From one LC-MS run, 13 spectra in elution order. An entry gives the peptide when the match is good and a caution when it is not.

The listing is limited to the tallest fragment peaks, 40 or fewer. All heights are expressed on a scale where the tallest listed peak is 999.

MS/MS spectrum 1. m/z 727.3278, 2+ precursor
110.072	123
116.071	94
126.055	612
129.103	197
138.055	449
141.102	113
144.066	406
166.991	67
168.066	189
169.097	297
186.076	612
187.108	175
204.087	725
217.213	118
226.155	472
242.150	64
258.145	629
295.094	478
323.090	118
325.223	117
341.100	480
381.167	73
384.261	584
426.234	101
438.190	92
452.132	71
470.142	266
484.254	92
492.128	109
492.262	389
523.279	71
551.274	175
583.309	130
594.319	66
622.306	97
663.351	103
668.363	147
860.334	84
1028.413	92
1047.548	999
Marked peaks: {"258.145": "y3", "426.234": "y5", "594.319": "y7", "860.334": "b7", "1028.413": "b9"}
Hits:
1) DDEENKEPAPAPAA: 60%

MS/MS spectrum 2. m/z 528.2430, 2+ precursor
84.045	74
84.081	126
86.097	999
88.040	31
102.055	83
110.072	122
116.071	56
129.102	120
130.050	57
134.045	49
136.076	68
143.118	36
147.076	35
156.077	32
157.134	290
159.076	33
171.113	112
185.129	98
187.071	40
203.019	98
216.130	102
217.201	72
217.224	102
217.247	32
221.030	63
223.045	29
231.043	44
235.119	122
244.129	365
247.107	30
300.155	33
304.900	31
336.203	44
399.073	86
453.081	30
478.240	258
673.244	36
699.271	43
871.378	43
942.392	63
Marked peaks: {"84.045": "E-H2O immonium", "86.097": "L/I immonium", "88.040": "D immonium", "102.055": "E immonium", "110.072": "H immonium", "130.050": "y1-NH3", "136.076": "Y immonium", "143.118": "a2", "147.076": "y1", "159.076": "internal GE-CO", "171.113": "b2", "187.071": "internal GE", "235.119": "internal PH", "244.129": "y2", "300.155": "b3", "478.240": "y4", "942.392": "y8"}
Hits:
1) IGEYDPHPQ: 99%
Calculated mass: 1054.4720 Da; Bond coverage: 6 of 8

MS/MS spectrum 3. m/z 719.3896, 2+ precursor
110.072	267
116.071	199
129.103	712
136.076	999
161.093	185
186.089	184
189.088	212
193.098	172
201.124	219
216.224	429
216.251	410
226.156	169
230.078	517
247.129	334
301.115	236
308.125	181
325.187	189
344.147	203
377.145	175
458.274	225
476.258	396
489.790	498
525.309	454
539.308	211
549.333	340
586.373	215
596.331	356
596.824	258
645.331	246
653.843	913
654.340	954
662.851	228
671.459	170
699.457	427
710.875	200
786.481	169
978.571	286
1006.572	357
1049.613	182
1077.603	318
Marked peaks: {"136.076": "Y immonium", "161.093": "a2", "186.089": "internal AN", "189.088": "b2", "201.124": "internal LS", "230.078": "internal ND", "247.129": "y2", "301.115": "internal AND", "308.125": "internal SGY", "344.147": "y3-NH3", "458.274": "b4", "539.308": "b10^2+", "586.373": "b5", "596.331": "b11^2+", "645.331": "b12-NH3^2+", "653.843": "b12^2+", "654.340": "b12^2+ iso1", "671.459": "a6", "699.457": "b6", "710.875": "p-NH3^2+", "786.481": "b7", "978.571": "a9", "1006.572": "b9", "1049.613": "a10", "1077.603": "b10"}
Hits:
1) STIRKLSGYANDL: 99%
Calculated mass: 1436.7623 Da; Bond coverage: 9 of 12

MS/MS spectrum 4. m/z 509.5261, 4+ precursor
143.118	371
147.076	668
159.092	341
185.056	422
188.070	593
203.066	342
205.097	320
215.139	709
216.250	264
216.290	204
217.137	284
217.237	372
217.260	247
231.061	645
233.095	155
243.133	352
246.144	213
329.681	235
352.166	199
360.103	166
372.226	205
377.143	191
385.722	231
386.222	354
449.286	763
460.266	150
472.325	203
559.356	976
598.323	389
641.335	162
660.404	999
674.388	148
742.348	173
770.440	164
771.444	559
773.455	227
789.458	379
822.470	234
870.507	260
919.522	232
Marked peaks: {"159.092": "W immonium", "205.097": "y1", "215.139": "a2", "243.133": "b2", "352.166": "y2", "598.323": "y15^3+", "641.335": "y16^3+"}
Hits:
1) LEMIGRNETPSKKAKFW: 90%
Calculated mass: 2034.0721 Da; Bond coverage: 4 of 16

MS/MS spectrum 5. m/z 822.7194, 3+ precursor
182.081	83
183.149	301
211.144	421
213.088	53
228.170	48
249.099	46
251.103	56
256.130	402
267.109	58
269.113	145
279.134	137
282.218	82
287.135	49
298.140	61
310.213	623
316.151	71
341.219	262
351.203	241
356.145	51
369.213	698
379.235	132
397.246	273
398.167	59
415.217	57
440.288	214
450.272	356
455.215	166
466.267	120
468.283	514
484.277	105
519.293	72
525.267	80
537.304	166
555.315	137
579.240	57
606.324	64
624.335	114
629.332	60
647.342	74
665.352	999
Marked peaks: {"182.081": "y1", "249.099": "b2-H2O", "267.109": "b2", "579.240": "y5"}
Hits:
1) EHIDKDAQTKSFVSDVSPDGQY: 60%

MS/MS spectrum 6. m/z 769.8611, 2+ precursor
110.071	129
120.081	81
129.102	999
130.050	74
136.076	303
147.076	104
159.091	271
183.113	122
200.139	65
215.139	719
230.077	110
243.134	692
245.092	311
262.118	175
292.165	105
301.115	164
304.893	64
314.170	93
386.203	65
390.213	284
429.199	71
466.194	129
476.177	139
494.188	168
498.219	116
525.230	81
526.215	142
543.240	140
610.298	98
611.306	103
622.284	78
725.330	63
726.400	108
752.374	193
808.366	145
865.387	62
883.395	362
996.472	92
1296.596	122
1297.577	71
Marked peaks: {"136.076": "Y immonium", "159.091": "W immonium", "215.139": "a2", "230.077": "internal DN", "243.134": "b2", "262.118": "y2", "292.165": "internal YK", "301.115": "internal ADN", "314.170": "b3", "386.203": "internal NIGT", "390.213": "y3", "429.199": "b4", "525.230": "b5-H2O", "526.215": "b5-NH3", "543.240": "b5", "610.298": "y5", "725.330": "y6", "808.366": "y7-H2O", "865.387": "y8-H2O", "883.395": "y8", "996.472": "y9", "1296.596": "y12"}
Hits:
1) LEADNIGTDGYKWG: 99%
Calculated mass: 1537.7049 Da; Bond coverage: 9 of 13

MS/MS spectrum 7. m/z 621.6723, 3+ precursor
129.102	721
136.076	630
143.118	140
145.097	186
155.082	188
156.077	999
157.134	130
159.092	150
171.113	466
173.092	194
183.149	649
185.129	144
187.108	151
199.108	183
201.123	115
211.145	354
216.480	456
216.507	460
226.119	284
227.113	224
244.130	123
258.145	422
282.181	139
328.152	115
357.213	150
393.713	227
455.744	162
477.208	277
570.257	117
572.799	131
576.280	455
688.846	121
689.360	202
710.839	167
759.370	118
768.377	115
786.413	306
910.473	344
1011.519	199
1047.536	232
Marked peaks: {"136.076": "Y immonium", "145.097": "a2", "155.082": "b2-H2O", "156.077": "y1", "157.134": "internal AI-CO", "173.092": "b2", "183.149": "internal PI-CO", "185.129": "internal AI", "187.108": "internal VS", "211.145": "internal PI", "226.119": "b3-H2O", "227.113": "y2", "244.130": "b3", "357.213": "b4", "393.713": "y7^2+", "477.208": "y4", "576.280": "y5", "689.360": "y6", "786.413": "y7"}
Hits:
1) ATAIVKTSFASPIVSYAH: 99%
Calculated mass: 1861.9938 Da; Bond coverage: 9 of 17

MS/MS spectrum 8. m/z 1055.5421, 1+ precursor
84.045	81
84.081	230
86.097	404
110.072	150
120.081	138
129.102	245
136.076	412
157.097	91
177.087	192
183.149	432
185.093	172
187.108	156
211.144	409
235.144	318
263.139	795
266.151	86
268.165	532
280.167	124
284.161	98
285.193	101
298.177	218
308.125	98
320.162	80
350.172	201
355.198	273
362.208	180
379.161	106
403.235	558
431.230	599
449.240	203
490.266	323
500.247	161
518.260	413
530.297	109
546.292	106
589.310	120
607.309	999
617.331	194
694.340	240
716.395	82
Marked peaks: {"86.097": "L/I immonium", "136.076": "Y immonium", "177.087": "y2", "235.144": "a2", "263.139": "b2", "266.151": "internal VSP-H2O", "268.165": "internal PLG", "280.167": "internal SPL-H2O", "284.161": "internal VSP", "298.177": "internal SPL", "308.125": "internal GYS", "350.172": "internal YVS", "355.198": "internal SPLG", "362.208": "b3", "379.161": "y4-H2O", "431.230": "internal PLGY", "449.240": "b4", "518.260": "internal PLGYS", "546.292": "b5", "607.309": "y6", "694.340": "y7", "716.395": "b7"}
Hits:
1) VYVSPLGYSA: 99%
Calculated mass: 1054.5335 Da; Bond coverage: 6 of 9

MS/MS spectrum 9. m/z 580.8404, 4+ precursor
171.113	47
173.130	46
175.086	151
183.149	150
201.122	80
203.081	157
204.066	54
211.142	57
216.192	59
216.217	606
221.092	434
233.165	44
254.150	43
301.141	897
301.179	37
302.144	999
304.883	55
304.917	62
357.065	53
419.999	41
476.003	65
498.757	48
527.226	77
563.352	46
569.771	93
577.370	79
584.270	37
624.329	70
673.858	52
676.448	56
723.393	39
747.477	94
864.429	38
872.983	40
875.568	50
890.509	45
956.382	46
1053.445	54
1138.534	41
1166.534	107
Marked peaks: {"254.150": "b3", "577.370": "y5", "624.329": "b12^2+", "673.858": "b13^2+", "676.448": "y6", "723.393": "b14^2+", "747.477": "y7", "875.568": "y8"}
Hits:
1) PGVTVKDVDQHAVVKAVAVFLK: 90%
Calculated mass: 2319.3315 Da; Bond coverage: 7 of 21

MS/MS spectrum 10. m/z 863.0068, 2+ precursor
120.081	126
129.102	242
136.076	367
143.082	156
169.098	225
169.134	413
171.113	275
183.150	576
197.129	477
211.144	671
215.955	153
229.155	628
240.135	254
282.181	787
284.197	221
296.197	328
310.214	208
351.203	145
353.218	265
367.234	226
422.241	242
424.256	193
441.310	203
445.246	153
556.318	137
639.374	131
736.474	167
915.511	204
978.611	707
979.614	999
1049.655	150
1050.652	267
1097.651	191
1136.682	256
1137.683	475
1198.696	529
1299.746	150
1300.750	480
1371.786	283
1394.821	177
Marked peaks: {"136.076": "Y immonium", "143.082": "y2-H2O", "171.113": "b2", "284.197": "b3", "639.374": "b13-H2O^2+", "1097.651": "b11", "1198.696": "b12", "1394.821": "b14"}
Hits:
1) GLLPVARVYGATPVVAAA: 90%
Calculated mass: 1723.9985 Da; Bond coverage: 5 of 17

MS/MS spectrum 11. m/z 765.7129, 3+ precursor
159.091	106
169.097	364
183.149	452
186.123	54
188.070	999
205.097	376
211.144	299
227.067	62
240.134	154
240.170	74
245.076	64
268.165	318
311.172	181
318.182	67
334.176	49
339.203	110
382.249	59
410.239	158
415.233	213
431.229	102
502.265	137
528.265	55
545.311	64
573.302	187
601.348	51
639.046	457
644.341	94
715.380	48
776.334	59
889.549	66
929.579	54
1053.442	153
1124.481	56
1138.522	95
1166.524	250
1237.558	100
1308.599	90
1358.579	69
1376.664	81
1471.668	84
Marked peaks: {"159.091": "W immonium", "205.097": "y1", "240.134": "b3", "268.165": "internal PAV", "311.172": "b4", "318.182": "y2", "334.176": "internal AVY", "339.203": "internal APAV", "410.239": "b5", "415.233": "y3", "431.229": "internal PAVY", "502.265": "internal PAVYA", "545.311": "a6", "573.302": "b6", "644.341": "b7", "715.380": "b8"}
Hits:
1) AAPAVYAAPSYGYAHGYGIPIW: 90%
Calculated mass: 2294.1160 Da; Bond coverage: 9 of 21

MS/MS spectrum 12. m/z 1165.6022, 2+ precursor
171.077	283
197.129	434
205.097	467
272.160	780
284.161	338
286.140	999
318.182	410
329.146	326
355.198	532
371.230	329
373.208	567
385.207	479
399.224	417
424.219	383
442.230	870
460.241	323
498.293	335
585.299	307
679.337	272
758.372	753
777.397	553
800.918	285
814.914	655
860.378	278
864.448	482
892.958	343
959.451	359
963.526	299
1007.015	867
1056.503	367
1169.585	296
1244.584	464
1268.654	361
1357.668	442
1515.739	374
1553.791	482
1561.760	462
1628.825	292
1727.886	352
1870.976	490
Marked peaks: {"197.129": "internal PV", "205.097": "y1", "272.160": "b3", "284.161": "internal SPV", "286.140": "internal TSP", "318.182": "y2", "355.198": "b4-H2O", "373.208": "b4", "385.207": "internal TSPV", "399.224": "internal LTSP", "442.230": "b5-H2O", "460.241": "b5", "585.299": "y5-H2O", "758.372": "b15^2+", "814.914": "b16^2+", "864.448": "b17^2+", "892.958": "b18^2+", "963.526": "b10", "1007.015": "b20^2+", "1515.739": "b15", "1561.760": "y14", "1628.825": "b16", "1727.886": "b17", "1870.976": "y17"}
Hits:
1) SALTSPVIGHGWGHDLVGLDLW: 99%
Calculated mass: 2329.1855 Da; Bond coverage: 11 of 21

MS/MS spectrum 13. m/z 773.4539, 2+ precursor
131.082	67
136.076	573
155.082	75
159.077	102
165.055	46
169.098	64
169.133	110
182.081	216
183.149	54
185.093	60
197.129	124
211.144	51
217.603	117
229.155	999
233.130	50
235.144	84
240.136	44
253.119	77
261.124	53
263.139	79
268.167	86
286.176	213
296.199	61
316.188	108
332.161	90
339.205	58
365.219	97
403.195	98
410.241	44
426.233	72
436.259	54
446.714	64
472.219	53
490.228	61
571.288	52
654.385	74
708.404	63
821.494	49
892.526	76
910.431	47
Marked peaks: {"211.144": "y2-H2O", "229.155": "y2", "268.167": "internal PGI", "316.188": "y3", "339.205": "internal GPAL", "426.233": "internal PGIAS", "654.385": "y7", "708.404": "b9", "821.494": "b10", "892.526": "b11"}
Hits:
1) AAGPALGGILAPGIASPL: 90%
Calculated mass: 1544.8926 Da; Bond coverage: 5 of 17

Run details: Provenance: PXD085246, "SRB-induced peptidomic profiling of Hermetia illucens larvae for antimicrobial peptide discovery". The material is from Hermetia illucens. The study looks for antimicrobial peptides that black soldier fly larvae make when challenged with the sulfate-reducing bacterium Desulfovibrio vulgaris. Fifth-instar larvae injected with D. vulgaris were compared with untreated control larvae by peptidomics, and upregulated peptides were screened as antimicrobial candidates. Recorded for this sample: material: whole larvae; time: fifth-instar larvae, 24 h after challenge; treatment: untreated control; extract: 8 M urea lysate, ultrafiltration filtrate (peptides). The samples were not digested with a protease. Note that the data were acquired on Q Exactive HF-X with HCD fragmentation.